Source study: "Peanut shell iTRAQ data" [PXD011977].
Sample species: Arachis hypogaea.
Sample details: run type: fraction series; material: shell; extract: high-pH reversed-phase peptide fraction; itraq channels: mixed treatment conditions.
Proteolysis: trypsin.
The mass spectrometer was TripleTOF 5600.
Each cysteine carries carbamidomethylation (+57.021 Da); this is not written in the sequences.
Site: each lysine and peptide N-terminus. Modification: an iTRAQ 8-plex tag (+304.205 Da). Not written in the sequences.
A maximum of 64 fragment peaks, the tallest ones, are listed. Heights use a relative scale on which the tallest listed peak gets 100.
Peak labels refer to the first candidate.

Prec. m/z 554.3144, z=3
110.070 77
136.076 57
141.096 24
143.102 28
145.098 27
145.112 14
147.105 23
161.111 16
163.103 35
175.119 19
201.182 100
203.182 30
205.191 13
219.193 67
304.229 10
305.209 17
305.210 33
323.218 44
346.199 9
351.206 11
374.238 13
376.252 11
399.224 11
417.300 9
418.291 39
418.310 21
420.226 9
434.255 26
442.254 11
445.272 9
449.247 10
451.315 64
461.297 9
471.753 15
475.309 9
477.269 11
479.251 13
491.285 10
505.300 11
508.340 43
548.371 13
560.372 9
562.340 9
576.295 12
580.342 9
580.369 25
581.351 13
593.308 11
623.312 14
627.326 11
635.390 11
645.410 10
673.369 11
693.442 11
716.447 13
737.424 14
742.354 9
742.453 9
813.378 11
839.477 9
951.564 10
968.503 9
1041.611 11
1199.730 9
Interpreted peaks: 136.076 immonium Y | 305.210 whole tag | 418.291 b1 | 451.315 y1 | 562.340 y2-18 | 580.369 y2 | 581.351 b2 | 693.442 y3 | 968.503 b6
Match: IYGSNELEK
Posterior probability: 98%
Mods: only the fixed ones; Formula: C60[13C]14H121N17[15N]2O23; Intensity explained: 20%; Bond coverage: 5 of 8; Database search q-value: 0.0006; Measured neutral mass: 1659.921 Da